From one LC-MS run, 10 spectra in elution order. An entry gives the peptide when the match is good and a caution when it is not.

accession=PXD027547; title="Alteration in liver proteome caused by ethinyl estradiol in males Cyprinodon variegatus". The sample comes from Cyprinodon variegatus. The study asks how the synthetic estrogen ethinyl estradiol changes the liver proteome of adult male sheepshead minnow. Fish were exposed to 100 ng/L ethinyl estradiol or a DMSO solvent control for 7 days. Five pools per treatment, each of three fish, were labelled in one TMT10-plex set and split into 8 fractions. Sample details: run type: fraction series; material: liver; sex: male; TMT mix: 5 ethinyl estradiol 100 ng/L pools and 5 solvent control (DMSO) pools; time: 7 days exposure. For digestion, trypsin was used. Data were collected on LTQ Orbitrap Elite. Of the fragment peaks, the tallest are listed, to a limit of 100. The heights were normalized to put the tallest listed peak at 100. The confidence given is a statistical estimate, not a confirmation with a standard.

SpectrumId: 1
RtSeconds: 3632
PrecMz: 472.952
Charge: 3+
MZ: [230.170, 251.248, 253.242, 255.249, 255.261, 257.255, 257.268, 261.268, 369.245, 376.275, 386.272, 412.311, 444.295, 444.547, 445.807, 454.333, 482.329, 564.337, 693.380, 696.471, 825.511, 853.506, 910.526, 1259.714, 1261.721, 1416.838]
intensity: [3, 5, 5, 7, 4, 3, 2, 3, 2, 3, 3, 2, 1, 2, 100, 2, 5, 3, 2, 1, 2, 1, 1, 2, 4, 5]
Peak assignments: 230.170 = intact tag, 376.275 = y1, 386.272 = b1, 482.329 = b2-NH3, 564.337 = y3, 693.380 = y4, 825.511 = a5, 853.506 = b5, 910.526 = b6, 1416.838 = parent
Leading candidate: (tmt)-RIPQEGMK(tmt) 0.90

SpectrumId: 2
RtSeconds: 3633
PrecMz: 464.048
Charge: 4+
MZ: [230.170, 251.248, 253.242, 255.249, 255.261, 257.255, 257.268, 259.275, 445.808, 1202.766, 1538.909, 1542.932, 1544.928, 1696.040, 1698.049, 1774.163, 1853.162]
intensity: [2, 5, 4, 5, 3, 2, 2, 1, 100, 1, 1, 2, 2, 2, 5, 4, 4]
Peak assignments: 230.170 = intact tag, 1202.766 = b4, 1853.162 = parent
Leading candidate: (tmt)-K(tmt)K(tmt)EEFQK(tmt) 0.60

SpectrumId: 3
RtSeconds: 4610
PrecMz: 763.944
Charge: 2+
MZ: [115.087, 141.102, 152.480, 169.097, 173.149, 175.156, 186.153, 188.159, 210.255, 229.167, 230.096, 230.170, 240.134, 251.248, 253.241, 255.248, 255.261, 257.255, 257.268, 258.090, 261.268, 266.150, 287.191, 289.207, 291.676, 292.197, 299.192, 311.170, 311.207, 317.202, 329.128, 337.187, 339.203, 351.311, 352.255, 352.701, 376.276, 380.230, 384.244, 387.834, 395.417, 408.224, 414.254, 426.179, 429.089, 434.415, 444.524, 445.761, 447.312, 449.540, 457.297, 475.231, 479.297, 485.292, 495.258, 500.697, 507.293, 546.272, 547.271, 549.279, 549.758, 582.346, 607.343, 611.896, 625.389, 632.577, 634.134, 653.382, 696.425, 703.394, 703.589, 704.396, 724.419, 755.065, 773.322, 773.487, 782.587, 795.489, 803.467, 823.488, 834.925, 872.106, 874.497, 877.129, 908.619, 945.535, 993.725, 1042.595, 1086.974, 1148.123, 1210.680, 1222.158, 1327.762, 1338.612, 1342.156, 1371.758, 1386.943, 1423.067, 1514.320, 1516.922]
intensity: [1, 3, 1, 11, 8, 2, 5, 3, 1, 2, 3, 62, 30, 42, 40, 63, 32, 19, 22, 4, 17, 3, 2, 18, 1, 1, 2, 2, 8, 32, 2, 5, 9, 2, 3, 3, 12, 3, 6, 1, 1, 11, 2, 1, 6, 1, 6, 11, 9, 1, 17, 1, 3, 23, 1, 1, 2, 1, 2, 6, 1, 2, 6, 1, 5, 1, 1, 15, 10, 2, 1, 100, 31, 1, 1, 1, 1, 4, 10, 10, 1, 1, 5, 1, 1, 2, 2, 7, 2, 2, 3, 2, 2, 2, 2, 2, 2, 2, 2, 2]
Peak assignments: 230.170 = intact tag, 240.134 = internal APA, 266.150 = internal PAP, 289.207 = a1, 311.170 = internal APAA, 317.202 = b1, 329.128 = internal PC(cam)A, 337.187 = internal PAPA, 339.203 = internal PAAV, 376.276 = y1, 408.224 = internal PAPAA, 414.254 = b2, 447.312 = y2, 457.297 = a3, 485.292 = b3, 507.293 = internal PAPAAV, 582.346 = b4, 607.343 = y3, 625.389 = a5, 653.382 = b5, 696.425 = a6, 704.396 = y4, 724.419 = b6, 795.489 = a7, 803.467 = y5, 823.488 = b7, 874.497 = y6, 945.535 = y7, 1042.595 = y8, 1210.680 = y10
Leading candidate: (tmt)-SPAPAAVPC(cam)AK(tmt) 0.99

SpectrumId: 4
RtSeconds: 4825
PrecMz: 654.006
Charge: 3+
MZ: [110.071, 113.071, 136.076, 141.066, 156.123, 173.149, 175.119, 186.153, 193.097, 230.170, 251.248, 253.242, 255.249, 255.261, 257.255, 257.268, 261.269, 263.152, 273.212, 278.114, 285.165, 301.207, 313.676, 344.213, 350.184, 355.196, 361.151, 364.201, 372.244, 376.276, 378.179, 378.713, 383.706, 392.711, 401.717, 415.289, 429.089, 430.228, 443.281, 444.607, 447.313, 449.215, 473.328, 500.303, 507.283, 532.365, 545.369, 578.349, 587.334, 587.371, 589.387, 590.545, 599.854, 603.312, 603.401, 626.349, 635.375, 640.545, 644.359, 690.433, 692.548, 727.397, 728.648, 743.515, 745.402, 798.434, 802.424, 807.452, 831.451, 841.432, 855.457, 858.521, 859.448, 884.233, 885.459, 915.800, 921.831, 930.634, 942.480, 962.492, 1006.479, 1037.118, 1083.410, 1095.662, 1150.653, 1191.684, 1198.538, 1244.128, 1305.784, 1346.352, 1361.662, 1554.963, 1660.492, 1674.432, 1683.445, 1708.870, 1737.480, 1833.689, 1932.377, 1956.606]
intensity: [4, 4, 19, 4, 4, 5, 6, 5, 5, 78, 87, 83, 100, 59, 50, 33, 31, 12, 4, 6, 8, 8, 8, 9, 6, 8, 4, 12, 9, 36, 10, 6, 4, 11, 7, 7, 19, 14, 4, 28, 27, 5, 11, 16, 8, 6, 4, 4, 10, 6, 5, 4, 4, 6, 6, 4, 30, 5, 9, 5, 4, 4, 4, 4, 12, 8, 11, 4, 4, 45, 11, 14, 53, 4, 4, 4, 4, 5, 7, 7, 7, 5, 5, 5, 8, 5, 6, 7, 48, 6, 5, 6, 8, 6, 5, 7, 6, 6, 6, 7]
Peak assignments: 136.076 = imm(Y), 230.170 = intact tag, 273.212 = a1, 278.114 = internal GYG, 301.207 = b1, 361.151 = internal GGM(ox)V, 372.244 = b2, 376.276 = y1, 447.313 = y2, 500.303 = b3, 578.349 = y3, 587.334 = b4, 626.349 = b5-H2O, 635.375 = y4, 644.359 = b5, 727.397 = b6-H2O, 745.402 = b6, 798.434 = y5, 802.424 = b7, 831.451 = a8, 841.432 = b8-H2O, 855.457 = y6, 859.448 = b8, 942.480 = b9-CH4SO, 1006.479 = b9
Leading candidate: (tmt)-AAQSGTGGM(ox)VGYGMAK(tmt) 0.99

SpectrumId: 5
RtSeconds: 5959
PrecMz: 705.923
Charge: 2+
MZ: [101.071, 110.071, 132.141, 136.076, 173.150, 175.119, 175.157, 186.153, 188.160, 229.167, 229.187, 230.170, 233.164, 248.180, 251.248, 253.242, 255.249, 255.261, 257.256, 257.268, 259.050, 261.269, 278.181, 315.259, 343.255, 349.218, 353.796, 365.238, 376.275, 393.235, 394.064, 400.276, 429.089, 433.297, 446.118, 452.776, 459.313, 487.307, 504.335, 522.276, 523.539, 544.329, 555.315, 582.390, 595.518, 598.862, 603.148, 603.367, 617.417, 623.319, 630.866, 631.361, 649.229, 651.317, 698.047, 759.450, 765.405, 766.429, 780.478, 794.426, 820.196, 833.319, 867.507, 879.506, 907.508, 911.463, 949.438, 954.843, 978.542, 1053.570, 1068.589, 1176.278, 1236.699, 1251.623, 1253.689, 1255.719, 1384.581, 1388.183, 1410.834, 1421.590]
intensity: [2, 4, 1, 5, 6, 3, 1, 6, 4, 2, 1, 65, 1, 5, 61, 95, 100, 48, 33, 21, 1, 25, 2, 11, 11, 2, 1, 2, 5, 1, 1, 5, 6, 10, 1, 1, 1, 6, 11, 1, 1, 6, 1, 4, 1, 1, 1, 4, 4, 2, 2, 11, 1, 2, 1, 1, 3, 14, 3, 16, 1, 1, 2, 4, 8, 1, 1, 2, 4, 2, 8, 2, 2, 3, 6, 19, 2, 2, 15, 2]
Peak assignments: 136.076 = imm(Y), 230.170 = intact tag, 315.259 = a1, 343.255 = b1, 376.275 = y1, 400.276 = b2, 433.297 = y2, 459.313 = a3, 487.307 = b3, 504.335 = y3, 544.329 = b4, 603.367 = a5, 617.417 = y4, 631.361 = b5, 766.429 = a6, 780.478 = y5, 794.426 = b6, 867.507 = y6, 907.508 = b7, 978.542 = b8, 1068.589 = y9, 1410.834 = parent
Leading candidate: (tmt)-LGSGSYLAGK(tmt) 0.99

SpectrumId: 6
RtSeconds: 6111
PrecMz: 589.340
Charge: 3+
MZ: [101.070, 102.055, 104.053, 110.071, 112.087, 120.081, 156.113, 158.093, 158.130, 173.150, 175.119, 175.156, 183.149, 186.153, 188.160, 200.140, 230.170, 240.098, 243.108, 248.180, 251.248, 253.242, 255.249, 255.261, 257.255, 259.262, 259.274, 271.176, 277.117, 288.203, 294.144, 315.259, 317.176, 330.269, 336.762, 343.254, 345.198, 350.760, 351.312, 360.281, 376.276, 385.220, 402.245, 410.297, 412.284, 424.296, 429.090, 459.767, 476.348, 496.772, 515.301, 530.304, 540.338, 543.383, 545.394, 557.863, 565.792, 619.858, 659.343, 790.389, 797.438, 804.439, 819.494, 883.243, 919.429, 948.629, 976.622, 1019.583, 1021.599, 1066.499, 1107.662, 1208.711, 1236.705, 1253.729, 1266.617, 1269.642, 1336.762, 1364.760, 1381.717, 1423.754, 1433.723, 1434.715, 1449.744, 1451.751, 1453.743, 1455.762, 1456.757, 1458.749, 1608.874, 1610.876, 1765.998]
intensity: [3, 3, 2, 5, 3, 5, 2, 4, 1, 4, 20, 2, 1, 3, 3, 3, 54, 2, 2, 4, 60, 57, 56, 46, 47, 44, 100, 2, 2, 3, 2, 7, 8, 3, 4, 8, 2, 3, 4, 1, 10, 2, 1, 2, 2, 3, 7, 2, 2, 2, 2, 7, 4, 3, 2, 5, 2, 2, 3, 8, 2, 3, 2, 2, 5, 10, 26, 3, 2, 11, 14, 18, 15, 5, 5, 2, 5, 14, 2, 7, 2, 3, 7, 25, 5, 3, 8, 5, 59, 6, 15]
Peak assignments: 101.070 = imm(Q), 102.055 = imm(E), 104.053 = imm(M), 112.087 = imm(R-NH3), 120.081 = imm(F), 158.093 = y1-NH3, 175.119 = y1, 230.170 = intact tag, 271.176 = y2-NH3, 288.203 = y2, 315.259 = a1, 343.254 = b1, 350.760 = b2++, 385.220 = y3-NH3, 402.245 = y3, 424.296 = b3++, 530.304 = y4, 659.343 = y5, 790.389 = y6, 919.429 = y7, 948.629 = a4, 976.622 = b4, 1066.499 = y8, 1107.662 = b5, 1208.711 = a6, 1236.705 = b6, 1336.762 = a7, 1364.760 = b7, 1423.754 = y9, 1765.998 = parent
Leading candidate: (tmt)-IK(tmt)FEMEQNLR 0.99

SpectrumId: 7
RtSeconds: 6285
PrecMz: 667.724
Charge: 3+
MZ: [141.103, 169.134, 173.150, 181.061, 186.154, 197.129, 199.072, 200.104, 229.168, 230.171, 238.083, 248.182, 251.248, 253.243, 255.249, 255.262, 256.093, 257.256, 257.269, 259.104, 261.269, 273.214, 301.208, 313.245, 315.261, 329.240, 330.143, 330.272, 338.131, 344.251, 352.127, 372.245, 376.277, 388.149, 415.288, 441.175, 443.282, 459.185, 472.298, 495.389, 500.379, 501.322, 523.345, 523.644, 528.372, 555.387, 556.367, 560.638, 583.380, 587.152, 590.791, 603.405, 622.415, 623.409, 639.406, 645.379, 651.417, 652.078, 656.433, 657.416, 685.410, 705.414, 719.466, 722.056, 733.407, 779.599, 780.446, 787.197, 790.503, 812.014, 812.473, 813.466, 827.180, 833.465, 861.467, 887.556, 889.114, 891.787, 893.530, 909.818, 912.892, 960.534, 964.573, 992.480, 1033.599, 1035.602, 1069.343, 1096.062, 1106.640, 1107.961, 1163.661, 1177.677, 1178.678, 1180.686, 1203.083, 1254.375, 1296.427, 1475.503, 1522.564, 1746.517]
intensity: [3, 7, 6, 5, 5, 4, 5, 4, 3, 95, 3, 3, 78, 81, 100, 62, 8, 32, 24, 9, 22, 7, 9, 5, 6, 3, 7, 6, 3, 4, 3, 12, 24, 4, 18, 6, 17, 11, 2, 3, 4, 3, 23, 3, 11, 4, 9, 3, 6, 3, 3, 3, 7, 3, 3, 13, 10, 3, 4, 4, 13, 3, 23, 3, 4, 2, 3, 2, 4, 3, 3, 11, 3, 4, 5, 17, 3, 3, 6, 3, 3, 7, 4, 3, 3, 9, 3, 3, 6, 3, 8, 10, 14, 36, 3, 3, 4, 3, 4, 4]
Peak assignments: 199.072 = b2-H2O, 230.171 = intact tag, 256.093 = b3-H2O, 376.277 = y1, 388.149 = b4, 441.175 = b5-H2O, 459.185 = b5, 523.345 = y2, 622.415 = y3, 651.417 = y8++, 719.466 = y4, 790.503 = y5, 887.556 = y6
Leading candidate: (ac)-SSGNAQIGK(tmt)PAPVFK(tmt) 0.90

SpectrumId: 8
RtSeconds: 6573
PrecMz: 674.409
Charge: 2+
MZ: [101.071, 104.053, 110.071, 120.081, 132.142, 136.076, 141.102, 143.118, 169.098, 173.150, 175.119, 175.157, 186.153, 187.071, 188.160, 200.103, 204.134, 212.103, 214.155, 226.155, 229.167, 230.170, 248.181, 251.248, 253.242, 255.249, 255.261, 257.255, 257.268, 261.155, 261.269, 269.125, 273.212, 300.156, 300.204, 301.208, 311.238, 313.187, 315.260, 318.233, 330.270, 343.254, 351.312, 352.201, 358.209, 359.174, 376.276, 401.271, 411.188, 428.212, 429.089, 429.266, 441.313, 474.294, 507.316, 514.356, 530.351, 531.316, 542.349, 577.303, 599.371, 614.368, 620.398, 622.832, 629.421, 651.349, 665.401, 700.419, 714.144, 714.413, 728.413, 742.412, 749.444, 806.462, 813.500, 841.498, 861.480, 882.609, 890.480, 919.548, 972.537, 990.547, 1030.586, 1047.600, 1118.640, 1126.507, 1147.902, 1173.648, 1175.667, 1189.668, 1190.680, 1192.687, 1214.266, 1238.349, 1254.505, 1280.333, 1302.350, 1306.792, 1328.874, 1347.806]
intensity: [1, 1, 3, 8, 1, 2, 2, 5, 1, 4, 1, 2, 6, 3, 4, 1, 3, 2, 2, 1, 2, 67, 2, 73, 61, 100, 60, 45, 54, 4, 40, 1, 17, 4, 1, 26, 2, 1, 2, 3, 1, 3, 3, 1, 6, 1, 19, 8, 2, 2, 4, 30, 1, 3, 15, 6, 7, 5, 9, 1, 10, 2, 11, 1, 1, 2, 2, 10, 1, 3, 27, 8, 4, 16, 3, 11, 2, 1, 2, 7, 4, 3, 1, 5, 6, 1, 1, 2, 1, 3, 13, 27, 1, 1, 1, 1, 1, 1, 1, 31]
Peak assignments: 101.071 = imm(Q), 104.053 = imm(M), 230.170 = intact tag, 273.212 = a1, 300.156 = internal LGE, 301.208 = b1, 376.276 = y1, 401.271 = a2, 428.212 = internal QLGE, 429.266 = b2, 507.316 = y2, 514.356 = a3, 542.349 = b3, 599.371 = b4, 620.398 = y3, 665.401 = parent-H2O++, 700.419 = a5, 728.413 = b5, 749.444 = y4, 806.462 = y5, 813.500 = a6, 841.498 = b6, 919.548 = y6, 972.537 = b7, 1030.586 = y7-NH3, 1047.600 = y7, 1347.806 = parent
Leading candidate: (tmt)-AQLGELMK(tmt) 0.99

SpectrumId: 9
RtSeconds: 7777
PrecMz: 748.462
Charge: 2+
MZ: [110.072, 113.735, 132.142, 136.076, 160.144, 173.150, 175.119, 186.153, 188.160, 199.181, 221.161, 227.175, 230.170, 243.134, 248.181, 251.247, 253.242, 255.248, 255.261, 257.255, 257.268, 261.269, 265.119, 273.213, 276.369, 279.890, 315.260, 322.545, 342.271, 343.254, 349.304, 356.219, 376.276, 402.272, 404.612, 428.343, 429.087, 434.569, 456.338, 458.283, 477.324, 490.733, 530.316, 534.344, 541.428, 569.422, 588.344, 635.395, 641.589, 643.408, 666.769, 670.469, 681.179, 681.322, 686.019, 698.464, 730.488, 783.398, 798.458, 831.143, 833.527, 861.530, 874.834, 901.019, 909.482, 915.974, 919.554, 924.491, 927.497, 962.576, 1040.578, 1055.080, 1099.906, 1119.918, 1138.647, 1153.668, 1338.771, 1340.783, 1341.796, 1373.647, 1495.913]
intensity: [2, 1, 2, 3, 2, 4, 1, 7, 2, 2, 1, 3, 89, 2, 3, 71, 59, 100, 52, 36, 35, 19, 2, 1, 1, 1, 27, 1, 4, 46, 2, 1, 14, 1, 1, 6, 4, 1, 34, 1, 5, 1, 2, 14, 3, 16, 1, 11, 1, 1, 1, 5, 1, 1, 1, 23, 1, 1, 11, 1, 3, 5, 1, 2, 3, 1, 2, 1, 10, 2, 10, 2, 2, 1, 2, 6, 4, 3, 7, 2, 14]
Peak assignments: 136.076 = imm(Y), 230.170 = intact tag, 315.260 = a1, 343.254 = b1, 356.219 = internal LLE, 376.276 = y1, 428.343 = a2, 456.338 = b2, 477.324 = y2, 534.344 = y3, 541.428 = a3, 569.422 = b3, 635.395 = y4, 670.469 = a4, 698.464 = b4, 798.458 = y5, 861.530 = b5, 909.482 = y6-H2O, 927.497 = y6, 962.576 = b6, 1040.578 = y7, 1153.668 = y8, 1495.913 = parent
Leading candidate: (tmt)-LLLEYTGTK(tmt) 0.99

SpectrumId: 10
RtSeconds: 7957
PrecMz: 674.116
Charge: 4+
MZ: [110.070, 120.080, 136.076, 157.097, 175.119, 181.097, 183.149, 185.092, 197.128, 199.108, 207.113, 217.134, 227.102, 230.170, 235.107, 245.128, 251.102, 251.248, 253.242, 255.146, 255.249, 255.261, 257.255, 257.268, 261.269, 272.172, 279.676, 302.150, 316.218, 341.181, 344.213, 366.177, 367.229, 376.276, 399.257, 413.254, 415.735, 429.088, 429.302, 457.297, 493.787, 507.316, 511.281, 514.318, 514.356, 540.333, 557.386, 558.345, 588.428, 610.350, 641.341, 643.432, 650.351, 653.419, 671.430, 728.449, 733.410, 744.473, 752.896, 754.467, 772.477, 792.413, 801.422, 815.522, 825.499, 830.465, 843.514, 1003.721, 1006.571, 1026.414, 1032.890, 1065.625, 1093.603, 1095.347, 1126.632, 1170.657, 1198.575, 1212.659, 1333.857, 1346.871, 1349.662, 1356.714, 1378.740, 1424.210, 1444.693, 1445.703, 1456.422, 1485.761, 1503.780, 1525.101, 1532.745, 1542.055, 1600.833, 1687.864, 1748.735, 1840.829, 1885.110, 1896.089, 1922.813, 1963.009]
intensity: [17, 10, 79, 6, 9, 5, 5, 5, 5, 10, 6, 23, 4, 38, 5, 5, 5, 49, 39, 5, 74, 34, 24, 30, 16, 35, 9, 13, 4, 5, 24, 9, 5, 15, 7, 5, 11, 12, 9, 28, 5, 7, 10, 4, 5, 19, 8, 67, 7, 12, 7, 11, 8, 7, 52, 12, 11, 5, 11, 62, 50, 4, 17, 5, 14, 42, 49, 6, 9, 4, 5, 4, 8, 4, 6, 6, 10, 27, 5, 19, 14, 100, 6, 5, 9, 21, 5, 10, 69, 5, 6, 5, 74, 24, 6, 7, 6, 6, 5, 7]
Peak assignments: 120.080 = imm(F), 136.076 = imm(Y), 157.097 = internal SP-CO, 185.092 = internal SP, 199.108 = internal PE-CO, 207.113 = internal AY-CO, 217.134 = internal PF-CO, 227.102 = internal PE, 230.170 = intact tag, 235.107 = internal AY, 245.128 = internal PF, 251.102 = internal YS, 302.150 = internal PFG, 316.218 = a1, 344.213 = b1, 376.276 = y1, 415.735 = y5++, 429.302 = a2, 457.297 = b2, 493.787 = y6++, 507.316 = y2, 540.333 = b3-H2O, 558.345 = b3, 641.341 = y9-H2O++, 643.432 = a4, 650.351 = y9++, 653.419 = b4-H2O, 671.430 = b4, 733.410 = y4, 754.467 = b5-H2O, 772.477 = b5, 792.413 = y12-NH3++, 815.522 = a6, 825.499 = b6-H2O, 830.465 = y5, 843.514 = b6, 1006.571 = b7, 1093.603 = b8, 1212.659 = y8, 1356.714 = y10, 1485.761 = y11-H2O, 1503.780 = y11, 1600.833 = y12, 1687.864 = y13
Leading candidate: (tmt)-NITLTAYSPFGSPERPPEMK(tmt) 0.99